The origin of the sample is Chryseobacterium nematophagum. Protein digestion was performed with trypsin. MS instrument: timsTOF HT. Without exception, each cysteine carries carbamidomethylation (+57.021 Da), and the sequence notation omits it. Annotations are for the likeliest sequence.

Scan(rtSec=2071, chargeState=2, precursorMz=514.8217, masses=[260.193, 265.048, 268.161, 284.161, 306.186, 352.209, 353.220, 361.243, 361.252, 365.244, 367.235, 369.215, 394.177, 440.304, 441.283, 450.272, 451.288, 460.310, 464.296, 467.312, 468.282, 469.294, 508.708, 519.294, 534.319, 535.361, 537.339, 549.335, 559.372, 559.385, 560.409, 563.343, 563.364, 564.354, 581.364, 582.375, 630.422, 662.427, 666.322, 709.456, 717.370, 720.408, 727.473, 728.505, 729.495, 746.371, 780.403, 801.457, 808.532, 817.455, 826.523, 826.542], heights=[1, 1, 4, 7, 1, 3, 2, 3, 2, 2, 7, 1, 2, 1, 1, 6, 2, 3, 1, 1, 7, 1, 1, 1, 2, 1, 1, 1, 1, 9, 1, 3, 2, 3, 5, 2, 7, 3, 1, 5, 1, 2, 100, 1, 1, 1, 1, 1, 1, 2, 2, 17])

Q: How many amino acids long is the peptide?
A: 10 residues.

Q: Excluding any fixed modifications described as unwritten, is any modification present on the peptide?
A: Modifications to report: none.

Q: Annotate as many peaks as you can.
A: y2 260.193, b3-18 284.161, y3 361.243, int(VPAV) 367.235, int(TVPA) 369.215, y4 460.310, y9^2+ 464.296, int(PAVVT) 468.282, y5 559.385, int(PAVVTI) 581.364, y6 630.422, y7-18 709.456, y7 727.473, y8-18 808.532, y8 826.542

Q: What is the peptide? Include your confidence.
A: TTVPAVVTIK [99%]

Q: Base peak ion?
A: The ion y7 gives the peak at m/z 727.473; it corresponds to the last 7 residues (PAVVTIK), charge 1+.